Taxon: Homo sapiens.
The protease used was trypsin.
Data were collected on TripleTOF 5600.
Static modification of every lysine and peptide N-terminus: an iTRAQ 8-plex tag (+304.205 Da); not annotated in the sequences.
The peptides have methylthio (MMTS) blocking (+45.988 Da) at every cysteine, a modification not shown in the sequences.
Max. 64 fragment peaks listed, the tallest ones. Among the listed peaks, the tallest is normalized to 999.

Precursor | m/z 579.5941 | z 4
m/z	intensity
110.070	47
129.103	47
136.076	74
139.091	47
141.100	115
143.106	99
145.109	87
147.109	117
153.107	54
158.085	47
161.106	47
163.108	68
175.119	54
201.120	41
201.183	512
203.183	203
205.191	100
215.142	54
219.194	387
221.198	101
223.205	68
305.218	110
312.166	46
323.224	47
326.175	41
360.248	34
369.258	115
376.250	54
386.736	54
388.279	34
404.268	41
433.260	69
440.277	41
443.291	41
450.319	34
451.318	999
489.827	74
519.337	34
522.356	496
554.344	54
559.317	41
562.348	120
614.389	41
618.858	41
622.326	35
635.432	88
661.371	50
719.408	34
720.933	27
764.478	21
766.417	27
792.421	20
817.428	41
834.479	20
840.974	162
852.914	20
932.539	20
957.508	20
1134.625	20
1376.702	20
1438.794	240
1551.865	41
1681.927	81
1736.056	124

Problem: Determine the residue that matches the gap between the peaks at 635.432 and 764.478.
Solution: Difference 129.046, in line with glutamate (E) (residue mass 129.043).

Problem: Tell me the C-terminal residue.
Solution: K = lysine.

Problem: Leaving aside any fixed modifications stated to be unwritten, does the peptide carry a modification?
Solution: No, none to report.

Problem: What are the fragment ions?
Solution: 451.318 (y1 +K); 522.356 (y2 +A); 635.432 (y3 +L); 764.478 (y4 +E); 369.258 (b1^2 +K); 489.827 (b3^2 +LQ); 554.344 (b4^2 +E); 618.858 (b5^2 +E); 1438.794 (b7 +SD); 1551.865 (b8 +L); 840.974 (b9^2 +E)

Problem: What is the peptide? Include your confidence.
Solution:
1. KLQEESDLELAK: near certain

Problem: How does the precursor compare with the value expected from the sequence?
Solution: The calculated value is m/z 579.5951, and the resulting error is -1.7 ppm.

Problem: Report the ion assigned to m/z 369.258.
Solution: The ion b1^2 gives the peak at m/z 369.258; it corresponds to the first residue (K), charge 2+.

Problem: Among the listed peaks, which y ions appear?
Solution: y1, y2, y3 and y4.